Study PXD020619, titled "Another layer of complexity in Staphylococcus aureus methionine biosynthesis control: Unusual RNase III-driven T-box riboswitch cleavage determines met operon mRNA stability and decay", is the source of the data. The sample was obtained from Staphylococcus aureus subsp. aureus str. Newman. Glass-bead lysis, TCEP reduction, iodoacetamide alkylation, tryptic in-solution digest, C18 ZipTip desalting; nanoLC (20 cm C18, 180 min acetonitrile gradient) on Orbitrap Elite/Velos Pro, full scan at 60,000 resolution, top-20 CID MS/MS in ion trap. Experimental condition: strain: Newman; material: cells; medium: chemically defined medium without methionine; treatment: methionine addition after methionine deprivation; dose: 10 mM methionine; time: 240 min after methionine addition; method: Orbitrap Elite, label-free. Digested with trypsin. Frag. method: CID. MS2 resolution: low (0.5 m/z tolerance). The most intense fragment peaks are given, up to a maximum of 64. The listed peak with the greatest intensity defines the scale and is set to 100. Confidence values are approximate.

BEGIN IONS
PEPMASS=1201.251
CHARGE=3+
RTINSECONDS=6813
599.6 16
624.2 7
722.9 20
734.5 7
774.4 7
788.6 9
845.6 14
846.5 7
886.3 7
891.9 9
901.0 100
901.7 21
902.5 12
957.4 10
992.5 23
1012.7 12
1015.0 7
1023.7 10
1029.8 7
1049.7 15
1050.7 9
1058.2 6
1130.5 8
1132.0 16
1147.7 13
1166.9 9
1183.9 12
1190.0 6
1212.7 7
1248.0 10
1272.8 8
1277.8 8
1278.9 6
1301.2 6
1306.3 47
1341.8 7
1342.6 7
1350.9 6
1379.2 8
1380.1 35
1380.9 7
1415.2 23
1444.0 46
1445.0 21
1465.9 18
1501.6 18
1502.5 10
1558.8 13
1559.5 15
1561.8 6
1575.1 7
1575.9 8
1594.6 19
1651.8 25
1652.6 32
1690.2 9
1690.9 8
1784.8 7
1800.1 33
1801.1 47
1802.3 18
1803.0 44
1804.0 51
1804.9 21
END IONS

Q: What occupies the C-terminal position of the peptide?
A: K, that is, lysine.

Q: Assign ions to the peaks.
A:
* 599.6 = y5
* 901.7 = y8 +SSK
* 1029.8 = y9 +Q
* 1248.0 = y11 +AF
* 1444.0 = y13 +PV
* 1575.1 = y14 +M
* 1800.1 = y16 +PQ
* 901.0 = y16^2
* 957.4 = y17^2 +I
* 1379.2 = y24^2
* 1558.8 = y28^2
* 774.4 = b7
* 845.6 = b8 +A
* 992.5 = b9 +F
* 1212.7 = b11 +GY
* 1341.8 = b12 +E
* 1561.8 = b14 +YG
* 1803.0 = b16 +QI
* 891.9 = y16-H2O^2
* 1784.8 = b16-H2O
* 1012.7 = y9-NH3 or y18-NH3^2
* 1049.7 = b10 or y19^2
* 846.5 = b8 isotope
* 1445.0 = y13 isotope
* 1575.9 = y14 isotope
* 1804.0 = b16 isotope

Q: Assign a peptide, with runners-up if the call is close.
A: YHDADATAFGYEYGQIPQMPVAFQSSKPLIEK
How sure: 99%

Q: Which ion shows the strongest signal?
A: m/z: 901.0 | Ion: y16^2 | Description: the last 16 residues (PQMPVAFQSSKPLIEK), charge 2+

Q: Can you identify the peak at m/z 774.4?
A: The ion b7 accounts for m/z 774.4: the first 7 residues (YHDADAT), charge 1+.

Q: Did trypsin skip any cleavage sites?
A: There are none.